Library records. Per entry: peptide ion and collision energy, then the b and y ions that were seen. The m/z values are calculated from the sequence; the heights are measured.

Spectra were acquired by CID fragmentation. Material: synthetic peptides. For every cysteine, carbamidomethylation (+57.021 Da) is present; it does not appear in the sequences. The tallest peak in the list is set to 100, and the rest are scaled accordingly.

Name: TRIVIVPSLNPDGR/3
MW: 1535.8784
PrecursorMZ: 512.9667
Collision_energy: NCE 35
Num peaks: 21
222.614 3 y_4²⁺
232.140 3 y_2
279.635 3 y_5²⁺
336.177 2 y_6²⁺
341.734 19 b_6²⁺
390.261 3 b_7²⁺
428.220 100 y_8²⁺
433.777 2 b_8²⁺
444.220 25 y_4
470.309 3 b_4
477.754 4 y_9²⁺
490.319 8 b_9²⁺
547.340 18 b_10²⁺
558.263 22 y_5
583.393 16 b_5
671.347 2 y_6
682.461 64 b_6
758.379 2 y_7
855.432 13 y_8
866.546 2 b_8
979.630 2 b_9

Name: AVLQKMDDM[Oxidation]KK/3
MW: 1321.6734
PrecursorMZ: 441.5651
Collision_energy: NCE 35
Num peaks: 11
171.113 9 b_2
211.625 2 y_3²⁺
269.139 2 y_4²⁺
284.197 1 b_3
326.652 1 y_5²⁺
422.243 4 y_3
456.220 2 y_7²⁺
520.249 10 y_8²⁺
537.270 1 y_4
576.791 100 y_9²⁺
626.325 5 y_10²⁺

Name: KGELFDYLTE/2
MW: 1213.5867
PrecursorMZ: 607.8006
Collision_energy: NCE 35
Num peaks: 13
249.108 38 y_2
362.192 5 y_3
428.250 6 b_4
483.750 3 b_8²⁺
525.255 14 y_4
534.274 49 b_9²⁺
575.319 14 b_5
640.282 8 y_5
690.346 10 b_6
787.351 5 y_6
853.409 14 b_7
966.493 100 b_8
1067.541 76 b_9